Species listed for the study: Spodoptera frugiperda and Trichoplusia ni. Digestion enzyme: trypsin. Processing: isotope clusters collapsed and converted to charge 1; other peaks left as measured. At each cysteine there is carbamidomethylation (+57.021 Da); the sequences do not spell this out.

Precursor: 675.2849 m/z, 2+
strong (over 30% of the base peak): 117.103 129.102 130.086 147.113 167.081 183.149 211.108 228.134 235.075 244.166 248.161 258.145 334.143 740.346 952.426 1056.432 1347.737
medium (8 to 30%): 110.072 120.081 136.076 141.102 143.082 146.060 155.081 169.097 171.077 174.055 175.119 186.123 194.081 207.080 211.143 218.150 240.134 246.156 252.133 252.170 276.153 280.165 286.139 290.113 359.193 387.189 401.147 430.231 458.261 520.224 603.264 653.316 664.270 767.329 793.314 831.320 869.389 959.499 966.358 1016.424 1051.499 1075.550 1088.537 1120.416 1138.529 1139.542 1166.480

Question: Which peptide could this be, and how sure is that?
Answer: M[+15.9949]SVM[+15.9949]ESFEETK (confident)

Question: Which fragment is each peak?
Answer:
y1	147.113
y2	248.161
y5	653.316
y6	740.346
y7	869.389
y8	1016.424
b2	235.075
b3	334.143
y1-H2O	129.102
y1-NH3	130.086
y3-H2O	359.193
y8-CH4SO	952.426
y9-CH4SO	1051.499
y10-CH4SO	1138.529
b2-CH4SO	171.077
a2	207.080
imm(F)	120.081